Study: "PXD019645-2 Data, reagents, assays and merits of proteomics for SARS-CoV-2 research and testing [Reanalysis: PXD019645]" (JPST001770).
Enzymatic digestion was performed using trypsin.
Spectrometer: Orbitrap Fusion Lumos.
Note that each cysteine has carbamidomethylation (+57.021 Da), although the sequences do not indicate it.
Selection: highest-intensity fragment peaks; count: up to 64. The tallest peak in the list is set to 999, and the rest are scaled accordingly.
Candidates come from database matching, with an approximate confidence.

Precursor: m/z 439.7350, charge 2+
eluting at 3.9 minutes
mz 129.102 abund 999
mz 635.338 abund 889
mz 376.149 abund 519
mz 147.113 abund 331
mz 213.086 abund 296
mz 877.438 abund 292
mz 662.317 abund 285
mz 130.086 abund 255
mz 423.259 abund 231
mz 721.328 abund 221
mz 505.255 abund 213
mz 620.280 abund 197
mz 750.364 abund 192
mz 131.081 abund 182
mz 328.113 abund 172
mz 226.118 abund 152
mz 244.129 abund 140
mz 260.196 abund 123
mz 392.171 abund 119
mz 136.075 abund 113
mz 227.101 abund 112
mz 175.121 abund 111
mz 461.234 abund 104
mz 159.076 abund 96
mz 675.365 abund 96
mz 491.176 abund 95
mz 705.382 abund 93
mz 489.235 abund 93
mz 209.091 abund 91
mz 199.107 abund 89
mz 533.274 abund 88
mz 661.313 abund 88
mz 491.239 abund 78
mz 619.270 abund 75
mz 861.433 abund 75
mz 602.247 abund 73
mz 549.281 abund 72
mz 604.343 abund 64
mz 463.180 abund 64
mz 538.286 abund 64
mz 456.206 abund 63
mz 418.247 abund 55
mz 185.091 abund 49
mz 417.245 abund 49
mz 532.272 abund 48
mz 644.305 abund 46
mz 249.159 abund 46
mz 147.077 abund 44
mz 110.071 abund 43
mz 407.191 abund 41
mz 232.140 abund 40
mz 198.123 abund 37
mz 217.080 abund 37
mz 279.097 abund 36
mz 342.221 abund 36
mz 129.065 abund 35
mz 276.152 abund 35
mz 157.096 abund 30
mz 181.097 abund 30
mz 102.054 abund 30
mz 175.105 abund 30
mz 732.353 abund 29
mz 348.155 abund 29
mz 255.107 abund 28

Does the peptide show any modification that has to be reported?
None to report.

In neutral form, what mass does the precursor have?
Taking the proton mass 1.00728 off the m/z and then multiplying by 2 gives 877.455 Da.

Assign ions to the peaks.
y1 +K = 147.113 | y2 +L = 260.196 | y3 +Y = 423.259 | y4 +D = 538.286 | y5 +P = 635.338 | y6 +D = 750.364 | b2 +KD = 244.129 | b4 +PD = 456.206 | b5 +Y = 619.270 | b6 +L = 732.353 | y1-H2O = 129.102 | y1-NH3 = 130.086 | b2-H2O = 226.118 | b2-NH3 = 227.101 | b5-NH3 = 602.247 | internal DPD = 328.113 | internal PDY = 376.149 | internal PDYL = 489.235 | internal DPDY = 491.176 | immonium Y = 136.075

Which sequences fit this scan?
#1 KDPDYLK (0.99)
Likely interfering peptide: SATDLCGR (2+, m/z 440.20): b2 = 159.076 | y2 = 232.140 | y3 = 392.171 | y4 = 505.255 | y5 = 620.280 | y6 = 721.328